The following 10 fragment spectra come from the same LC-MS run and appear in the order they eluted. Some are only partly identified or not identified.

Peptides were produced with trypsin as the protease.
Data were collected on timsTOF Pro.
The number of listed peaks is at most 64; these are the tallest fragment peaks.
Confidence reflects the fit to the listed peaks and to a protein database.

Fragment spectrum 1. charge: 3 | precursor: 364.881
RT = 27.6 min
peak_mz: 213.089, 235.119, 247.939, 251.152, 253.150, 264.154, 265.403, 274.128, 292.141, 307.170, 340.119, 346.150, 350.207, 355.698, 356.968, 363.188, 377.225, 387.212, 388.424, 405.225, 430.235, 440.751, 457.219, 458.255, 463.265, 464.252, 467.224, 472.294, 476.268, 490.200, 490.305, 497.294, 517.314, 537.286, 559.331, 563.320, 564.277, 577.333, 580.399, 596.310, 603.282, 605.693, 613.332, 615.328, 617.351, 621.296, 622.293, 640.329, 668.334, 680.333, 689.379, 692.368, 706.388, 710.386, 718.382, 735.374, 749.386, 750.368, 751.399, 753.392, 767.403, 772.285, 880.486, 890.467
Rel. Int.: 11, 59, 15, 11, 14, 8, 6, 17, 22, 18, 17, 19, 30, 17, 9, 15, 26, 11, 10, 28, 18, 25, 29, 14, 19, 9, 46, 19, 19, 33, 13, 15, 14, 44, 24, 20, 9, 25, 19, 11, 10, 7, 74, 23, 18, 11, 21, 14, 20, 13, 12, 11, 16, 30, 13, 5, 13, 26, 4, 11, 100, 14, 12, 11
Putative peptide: VLLGPHISEK 99%
Share of listed intensity explained: 39%
Order not shown by the fragments: S8-K10
Peak assignments: {"y3": 363.188, "y4": 476.268, "y5": 613.332, "y5(2+)": 307.170, "y6": 710.386, "y6(2+)": 355.698, "y7": 767.403, "y8": 880.486, "y8(2+)": 440.751, "y9(2+)": 497.294, "y4-18": 458.255, "y5-17": 596.310, "y6-18": 692.368, "y7-18": 749.386, "y7-17": 750.368, "internal GPH": 292.141, "internal LGPH": 405.225, "internal HISE": 467.224, "internal PHISE": 564.277}

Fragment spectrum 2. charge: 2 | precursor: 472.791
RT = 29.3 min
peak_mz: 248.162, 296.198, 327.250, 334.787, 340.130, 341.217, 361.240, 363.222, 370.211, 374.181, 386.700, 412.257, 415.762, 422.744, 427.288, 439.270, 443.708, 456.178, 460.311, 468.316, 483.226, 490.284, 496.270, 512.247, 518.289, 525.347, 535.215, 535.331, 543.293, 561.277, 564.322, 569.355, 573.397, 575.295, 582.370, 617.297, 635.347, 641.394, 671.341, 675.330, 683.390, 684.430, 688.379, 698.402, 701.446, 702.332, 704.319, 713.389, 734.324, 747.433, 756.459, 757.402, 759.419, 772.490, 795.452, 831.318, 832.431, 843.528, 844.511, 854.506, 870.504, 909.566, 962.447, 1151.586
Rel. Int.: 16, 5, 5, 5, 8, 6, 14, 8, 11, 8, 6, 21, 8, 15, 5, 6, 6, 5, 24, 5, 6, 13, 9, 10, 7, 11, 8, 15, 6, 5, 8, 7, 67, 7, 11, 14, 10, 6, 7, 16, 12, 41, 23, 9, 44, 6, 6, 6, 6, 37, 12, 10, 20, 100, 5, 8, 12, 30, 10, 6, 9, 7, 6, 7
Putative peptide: TAAQLVLTK 99%
Share of listed intensity explained: 43%
Order not shown by the fragments: T8-K9
Peak assignments: {"y2": 248.162, "y3": 361.240, "y4": 460.311, "y5": 573.397, "y6": 701.446, "y7": 772.490, "y8": 843.528, "y6-17": 684.430, "internal QLV": 341.217, "internal AQLV": 412.257, "internal LVLT": 427.288}

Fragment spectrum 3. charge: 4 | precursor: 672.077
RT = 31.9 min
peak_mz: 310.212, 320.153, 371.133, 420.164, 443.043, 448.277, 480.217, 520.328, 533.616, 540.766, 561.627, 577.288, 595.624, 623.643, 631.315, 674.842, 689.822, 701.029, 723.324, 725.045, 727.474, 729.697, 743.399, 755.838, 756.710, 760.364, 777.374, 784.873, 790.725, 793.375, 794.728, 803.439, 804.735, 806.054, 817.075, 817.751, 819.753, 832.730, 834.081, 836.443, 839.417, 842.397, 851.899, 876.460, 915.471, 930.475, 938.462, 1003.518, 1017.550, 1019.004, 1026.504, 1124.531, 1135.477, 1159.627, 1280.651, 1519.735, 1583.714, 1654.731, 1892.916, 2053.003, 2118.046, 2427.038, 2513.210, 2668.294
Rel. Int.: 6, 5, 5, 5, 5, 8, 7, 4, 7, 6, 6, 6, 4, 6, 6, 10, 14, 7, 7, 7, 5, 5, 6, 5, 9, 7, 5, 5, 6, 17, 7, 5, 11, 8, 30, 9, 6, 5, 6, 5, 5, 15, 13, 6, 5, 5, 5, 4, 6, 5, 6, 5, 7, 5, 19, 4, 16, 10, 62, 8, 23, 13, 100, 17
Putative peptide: TATFM(+15.99)PKPIVGDNGSGM(+15.99)HVHQSLTK 90%
Share of listed intensity explained: 41%
Order not shown by the fragments: T1-A2, F4-M5, P6-K7, P8-I9, D12-S15, G16-Q21, S22-K25
Peak assignments: {"y4": 448.277, "y10(2+)": 577.288, "y15": 1583.714, "y18": 1892.916, "y20": 2118.046, "y22(3+)": 804.735, "y23": 2513.210, "b7": 793.375, "b9": 1003.518, "b11": 1159.627, "y18-17(2+)": 938.462, "y21-17(2+)": 1124.531, "internal PIV": 310.212}

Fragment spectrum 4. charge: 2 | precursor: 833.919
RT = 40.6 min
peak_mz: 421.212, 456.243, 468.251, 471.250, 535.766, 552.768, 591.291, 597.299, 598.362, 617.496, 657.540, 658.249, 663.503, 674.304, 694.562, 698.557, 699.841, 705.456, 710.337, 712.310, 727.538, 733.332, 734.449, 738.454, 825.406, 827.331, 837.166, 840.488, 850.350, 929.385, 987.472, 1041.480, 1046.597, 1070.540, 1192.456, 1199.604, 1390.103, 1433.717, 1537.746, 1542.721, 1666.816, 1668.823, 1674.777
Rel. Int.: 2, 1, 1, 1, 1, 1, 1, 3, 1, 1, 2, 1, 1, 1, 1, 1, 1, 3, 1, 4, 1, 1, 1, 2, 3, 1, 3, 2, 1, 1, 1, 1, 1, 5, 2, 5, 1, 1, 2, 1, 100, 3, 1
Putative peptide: LREAGVLTDDEFSSK 90%
Share of listed intensity explained: 16%
Order not shown by the fragments: L1-V6, L7-T8, F12-S13, S14-K15
Peak assignments: {"y4": 468.251, "y5": 597.299, "y6": 712.310, "y7": 827.331, "y9": 1041.480, "b8": 840.488, "b10": 1070.540, "b11": 1199.604, "b13": 1433.717, "b11-18(2+)": 591.291, "precursor-17(2+)": 825.406}

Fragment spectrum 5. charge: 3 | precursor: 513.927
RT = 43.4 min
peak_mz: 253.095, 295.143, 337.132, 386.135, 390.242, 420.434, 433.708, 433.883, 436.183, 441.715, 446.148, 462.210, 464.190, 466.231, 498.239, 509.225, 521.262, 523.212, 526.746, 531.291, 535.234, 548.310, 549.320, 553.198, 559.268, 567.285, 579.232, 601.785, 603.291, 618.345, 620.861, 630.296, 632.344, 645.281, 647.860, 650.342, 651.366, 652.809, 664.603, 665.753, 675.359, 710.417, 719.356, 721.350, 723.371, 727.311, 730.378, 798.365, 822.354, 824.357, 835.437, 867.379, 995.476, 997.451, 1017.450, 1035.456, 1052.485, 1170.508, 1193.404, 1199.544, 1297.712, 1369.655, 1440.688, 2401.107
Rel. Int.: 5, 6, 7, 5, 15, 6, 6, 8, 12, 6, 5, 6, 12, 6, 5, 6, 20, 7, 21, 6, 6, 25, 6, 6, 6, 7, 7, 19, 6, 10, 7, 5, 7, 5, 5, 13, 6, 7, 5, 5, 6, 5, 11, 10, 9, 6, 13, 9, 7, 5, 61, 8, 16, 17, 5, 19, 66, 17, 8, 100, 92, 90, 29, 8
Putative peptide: VAAVFGC(+57.02)WTSASRK 99%
Share of listed intensity explained: 49%
Order not shown by the fragments: A3-V4, W8-T9, S10-A11, S12-K14
Peak assignments: {"y3": 390.242, "y5": 548.310, "y7": 835.437, "y8": 995.476, "y8(2+)": 498.239, "y9": 1052.485, "y9(2+)": 526.746, "y10": 1199.544, "y12": 1369.655, "y13": 1440.688, "y5-17": 531.291, "y9-17": 1035.456, "internal VFGC(+57.02)": 464.190}

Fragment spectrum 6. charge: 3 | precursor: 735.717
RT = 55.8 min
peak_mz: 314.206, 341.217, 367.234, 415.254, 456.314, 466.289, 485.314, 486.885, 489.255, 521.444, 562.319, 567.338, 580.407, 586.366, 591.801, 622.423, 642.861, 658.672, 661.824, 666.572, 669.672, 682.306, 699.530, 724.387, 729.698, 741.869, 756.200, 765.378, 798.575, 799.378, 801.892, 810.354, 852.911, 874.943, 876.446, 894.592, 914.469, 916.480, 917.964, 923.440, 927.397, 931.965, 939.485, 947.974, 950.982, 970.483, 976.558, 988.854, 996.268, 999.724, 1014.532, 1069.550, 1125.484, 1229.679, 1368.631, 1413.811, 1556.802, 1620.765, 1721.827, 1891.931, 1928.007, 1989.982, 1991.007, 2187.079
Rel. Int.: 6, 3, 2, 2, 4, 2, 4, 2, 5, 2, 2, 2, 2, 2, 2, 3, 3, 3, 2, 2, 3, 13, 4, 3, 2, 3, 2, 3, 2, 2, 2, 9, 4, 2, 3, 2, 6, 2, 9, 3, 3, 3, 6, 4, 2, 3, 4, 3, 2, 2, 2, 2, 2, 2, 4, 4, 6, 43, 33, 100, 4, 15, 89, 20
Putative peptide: TLVGLTPIRESDIQSEAM(+15.99)TK 90%
Share of listed intensity explained: 65%
Order not shown by the fragments: T1-L2, P7-E10, S11-D12, S15-K20
Peak assignments: {"y6": 682.306, "y7": 810.354, "y8": 923.440, "y10": 1125.484, "y14": 1620.765, "y15": 1721.827, "y16(2+)": 917.964, "y17": 1891.931, "y18": 1991.007, "b3": 314.206, "y14-18(2+)": 801.892, "y15-17(2+)": 852.911, "b6-18": 567.338, "b18-18(2+)": 970.483, "precursor-18(3+)": 729.698}

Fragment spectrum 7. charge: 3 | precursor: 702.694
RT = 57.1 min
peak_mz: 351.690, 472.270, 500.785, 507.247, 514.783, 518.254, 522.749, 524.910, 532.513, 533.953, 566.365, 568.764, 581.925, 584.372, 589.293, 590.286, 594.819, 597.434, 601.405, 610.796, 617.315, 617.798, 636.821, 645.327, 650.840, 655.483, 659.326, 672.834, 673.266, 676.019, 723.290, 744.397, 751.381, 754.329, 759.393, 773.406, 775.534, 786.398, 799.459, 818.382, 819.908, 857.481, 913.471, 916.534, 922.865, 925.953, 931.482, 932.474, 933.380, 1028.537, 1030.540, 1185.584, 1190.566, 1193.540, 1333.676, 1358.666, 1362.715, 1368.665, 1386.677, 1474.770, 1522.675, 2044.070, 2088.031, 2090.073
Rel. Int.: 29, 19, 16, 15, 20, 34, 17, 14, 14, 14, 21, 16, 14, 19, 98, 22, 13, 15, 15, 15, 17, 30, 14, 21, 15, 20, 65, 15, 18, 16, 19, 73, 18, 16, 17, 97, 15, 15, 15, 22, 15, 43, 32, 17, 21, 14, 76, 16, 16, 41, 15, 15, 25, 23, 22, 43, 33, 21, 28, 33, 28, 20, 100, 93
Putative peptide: KGLATLC(+57.02)IGGGM(+15.99)GTALAVERD 99%
Share of listed intensity explained: 42%
Order not shown by the fragments: K1-T5, G13-T14, V18-D21
Peak assignments: {"y4": 518.254, "y5": 589.293, "y6(2+)": 351.690, "y7": 773.406, "y9": 931.482, "y15": 1522.675, "y16(2+)": 818.382, "b6": 584.372, "b7": 744.397, "b8": 857.481, "b11": 1028.537, "b11(2+)": 514.783, "b14": 1333.676, "b16(2+)": 759.393, "y9-18": 913.471, "y13-64": 1185.584, "y14-18(2+)": 672.834, "b6-18": 566.365, "b15-18": 1386.677, "b17-17(2+)": 786.398}

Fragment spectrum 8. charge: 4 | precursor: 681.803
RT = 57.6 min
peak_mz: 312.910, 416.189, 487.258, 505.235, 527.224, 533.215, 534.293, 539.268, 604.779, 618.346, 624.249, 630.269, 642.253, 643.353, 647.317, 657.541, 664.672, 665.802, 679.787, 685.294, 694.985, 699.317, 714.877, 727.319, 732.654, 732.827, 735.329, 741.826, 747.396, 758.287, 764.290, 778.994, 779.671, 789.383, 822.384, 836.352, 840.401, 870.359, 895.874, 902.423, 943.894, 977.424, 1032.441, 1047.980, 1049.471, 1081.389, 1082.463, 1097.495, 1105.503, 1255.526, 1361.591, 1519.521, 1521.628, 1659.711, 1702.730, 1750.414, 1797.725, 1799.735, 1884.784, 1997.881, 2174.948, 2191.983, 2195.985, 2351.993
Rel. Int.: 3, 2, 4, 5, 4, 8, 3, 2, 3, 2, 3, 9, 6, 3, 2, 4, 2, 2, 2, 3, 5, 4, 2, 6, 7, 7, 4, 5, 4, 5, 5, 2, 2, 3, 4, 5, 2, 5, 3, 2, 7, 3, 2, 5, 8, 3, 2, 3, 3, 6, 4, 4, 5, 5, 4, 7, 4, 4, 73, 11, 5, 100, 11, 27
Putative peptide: KPM(+15.99)C(+57.02)HTFEGTFTIAVDNHC(+57.02)DVTK 55%
Peak assignments: {"y19": 2191.983, "y20": 2351.993, "b4": 533.215, "b12(2+)": 727.319, "y19-17": 2174.948}

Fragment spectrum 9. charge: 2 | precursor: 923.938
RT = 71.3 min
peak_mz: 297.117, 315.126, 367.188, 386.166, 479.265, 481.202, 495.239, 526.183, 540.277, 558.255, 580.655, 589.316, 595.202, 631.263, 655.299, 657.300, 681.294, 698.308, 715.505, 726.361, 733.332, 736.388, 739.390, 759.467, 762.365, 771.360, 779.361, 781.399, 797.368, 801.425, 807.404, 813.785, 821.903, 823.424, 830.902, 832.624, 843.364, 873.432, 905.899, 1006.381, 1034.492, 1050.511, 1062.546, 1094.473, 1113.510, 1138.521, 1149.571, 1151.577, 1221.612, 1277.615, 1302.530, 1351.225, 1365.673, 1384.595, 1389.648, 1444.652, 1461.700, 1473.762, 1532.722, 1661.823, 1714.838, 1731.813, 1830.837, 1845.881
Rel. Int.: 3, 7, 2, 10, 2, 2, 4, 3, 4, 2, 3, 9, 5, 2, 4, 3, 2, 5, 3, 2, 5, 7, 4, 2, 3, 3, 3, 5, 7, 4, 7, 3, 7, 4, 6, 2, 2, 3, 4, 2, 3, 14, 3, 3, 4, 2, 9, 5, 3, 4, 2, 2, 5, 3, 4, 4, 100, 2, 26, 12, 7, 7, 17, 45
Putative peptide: DAQAPSQVQDAFDDVIK 99%
Share of listed intensity explained: 56%
Order not shown by the fragments: P5-S6, Q9-D10, D13-K17
Peak assignments: {"y5": 589.316, "y6": 736.388, "y7": 807.404, "y9": 1050.511, "y10": 1149.571, "y11": 1277.615, "y13": 1461.700, "y14": 1532.722, "y15(2+)": 830.902, "y16": 1731.813, "b3": 315.126, "b4": 386.166, "b7": 698.308, "b8": 797.368, "y15-18(2+)": 821.903, "y16-17": 1714.838, "b3-18": 297.117, "b7-17": 681.294, "b8-18": 779.361, "b11-17": 1094.473, "internal PSQVQ": 540.277, "internal PSQVQD": 655.299}

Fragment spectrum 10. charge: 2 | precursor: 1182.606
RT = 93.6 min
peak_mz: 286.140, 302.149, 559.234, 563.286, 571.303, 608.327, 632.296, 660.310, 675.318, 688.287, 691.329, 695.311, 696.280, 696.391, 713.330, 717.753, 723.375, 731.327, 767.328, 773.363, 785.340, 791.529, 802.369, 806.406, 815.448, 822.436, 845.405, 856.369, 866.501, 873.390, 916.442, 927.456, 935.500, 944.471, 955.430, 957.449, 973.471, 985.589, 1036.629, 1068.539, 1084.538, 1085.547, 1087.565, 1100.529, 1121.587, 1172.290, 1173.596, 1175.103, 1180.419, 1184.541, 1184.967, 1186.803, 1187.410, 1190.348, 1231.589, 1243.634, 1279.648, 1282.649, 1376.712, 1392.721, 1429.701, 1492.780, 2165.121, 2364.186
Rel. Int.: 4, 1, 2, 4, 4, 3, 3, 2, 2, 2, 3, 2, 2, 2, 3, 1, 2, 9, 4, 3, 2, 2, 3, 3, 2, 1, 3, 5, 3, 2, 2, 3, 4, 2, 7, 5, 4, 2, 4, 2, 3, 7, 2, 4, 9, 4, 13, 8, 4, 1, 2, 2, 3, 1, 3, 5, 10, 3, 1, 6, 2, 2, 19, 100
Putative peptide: QAPDFTAAAVLGTGEIVDAYNLK 90%
Share of listed intensity explained: 32%
Order not shown by the fragments: Q1-A2, P3-T6, A9-V10, G12-T13, G14-E15, D18-K23
Peak assignments: {"y6": 723.375, "y7": 822.436, "y10": 1121.587, "y12": 1279.648, "y13": 1392.721, "y21": 2165.121, "b6": 660.310, "b7": 731.327, "b8": 802.369, "b11": 1085.547, "b13": 1243.634, "b15": 1429.701, "b7-18": 713.330, "b8-17": 785.340, "b9-17": 856.369, "b11-17": 1068.539, "b14-18": 1282.649, "precursor-18(2+)": 1173.596, "internal VDA": 286.140}